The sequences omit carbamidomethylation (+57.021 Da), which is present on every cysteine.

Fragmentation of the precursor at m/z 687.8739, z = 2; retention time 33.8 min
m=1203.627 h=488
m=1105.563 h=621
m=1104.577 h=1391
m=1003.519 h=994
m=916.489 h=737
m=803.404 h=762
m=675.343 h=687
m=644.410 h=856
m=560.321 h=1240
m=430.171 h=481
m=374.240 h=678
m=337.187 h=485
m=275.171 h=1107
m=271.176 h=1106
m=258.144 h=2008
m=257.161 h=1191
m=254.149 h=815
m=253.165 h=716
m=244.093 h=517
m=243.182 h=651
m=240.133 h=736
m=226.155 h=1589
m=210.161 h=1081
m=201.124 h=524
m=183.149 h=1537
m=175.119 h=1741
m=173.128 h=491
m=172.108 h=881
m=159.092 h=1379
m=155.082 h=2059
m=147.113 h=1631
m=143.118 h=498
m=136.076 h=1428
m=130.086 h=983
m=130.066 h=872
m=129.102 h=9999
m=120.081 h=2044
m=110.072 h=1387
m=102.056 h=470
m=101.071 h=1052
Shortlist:
#1 (+43.01)-KVTSIQDWVQK	99%
Modifications: carbamylation on the N-terminus
Calculated mass: 1373.7303 Da
Matched intensity: 62%
Protein's organism: Homo sapiens
Observed mass: 1373.733 Da
Ions assigned:
ion	m/z
Q immonium	101.071
y1-H2O	129.102
y1-NH3	130.086
y1	147.113
W immonium	159.092
b1	172.108
a2	243.182
b2-H2O	253.165
b2-NH3	254.149
y2-H2O	257.161
y2-NH3	258.144
b2	271.176
y2	275.171
y3	374.240
int(QDW)	430.171
y4	560.321
y5	675.343
y6	803.404
y7	916.489
y8	1003.519
y9	1104.577
y10	1203.627

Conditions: This one is from Homo sapiens. Sample conditions: material: lung tissue; clinical group: lung squamous cell carcinoma tumor; method: label-free LC-MS/MS, Q Exactive, basic reversed-phase fractionation; fraction: bRPLC fraction 11. Fragmentation type: HCD.